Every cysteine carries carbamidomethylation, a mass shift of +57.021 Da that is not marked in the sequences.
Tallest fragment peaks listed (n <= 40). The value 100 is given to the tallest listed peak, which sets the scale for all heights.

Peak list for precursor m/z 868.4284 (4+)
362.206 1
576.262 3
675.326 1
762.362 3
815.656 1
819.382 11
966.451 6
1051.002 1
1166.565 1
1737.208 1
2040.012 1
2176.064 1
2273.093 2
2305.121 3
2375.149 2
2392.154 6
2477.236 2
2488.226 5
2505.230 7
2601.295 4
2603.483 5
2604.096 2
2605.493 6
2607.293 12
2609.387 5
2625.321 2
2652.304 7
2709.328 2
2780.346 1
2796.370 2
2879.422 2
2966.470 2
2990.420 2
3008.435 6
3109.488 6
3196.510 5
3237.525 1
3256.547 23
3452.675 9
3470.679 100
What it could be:
- TIFTGHTAVVEDVSW[Dioxidation]HLLHESLFGSVADDQK, 0.35
Neutral mass: 3469.684 Da
Peak labels:
362.206 1 b3
576.262 3 y5
675.326 1 y6
762.362 3 y7
815.656 1 n/a
819.382 11 y8
966.451 6 y9
1051.002 1 y18^2
1166.565 1 y11
1737.208 1 n/a
2040.012 1 n/a
2176.064 1 b19
2273.093 2 n/a
2305.121 3 b20
2375.149 2 n/a
2392.154 6 b21
2477.236 2 a22
2488.226 5 n/a
2505.230 7 b22
2601.295 4 n/a
2603.483 5 n/a
2604.096 2 n/a
2605.493 6 n/a
2607.293 12 n/a
2609.387 5 n/a
2625.321 2 n/a
2652.304 7 b23
2709.328 2 b24
2780.346 1 n/a
2796.370 2 b25
2879.422 2 n/a
2966.470 2 b27
2990.420 2 y27-18
3008.435 6 y27
3109.488 6 y28
3196.510 5 b29
3237.525 1 n/a
3256.547 23 y29
3452.675 9 n/a
3470.679 100 p

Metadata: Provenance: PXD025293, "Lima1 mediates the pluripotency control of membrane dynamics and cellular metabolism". The sample material stems from Mus musculus. The sample: treatment: proximity-dependent biotinylation of Lima1 interactors; extract: anti-biotin antibody enrichment of biotinylated peptides. Proteins were cut into peptides with trypsin. Tandem mass spectra were obtained on timsTOF Pro. Charge deconvolution was applied to those fragments whose charge was readable.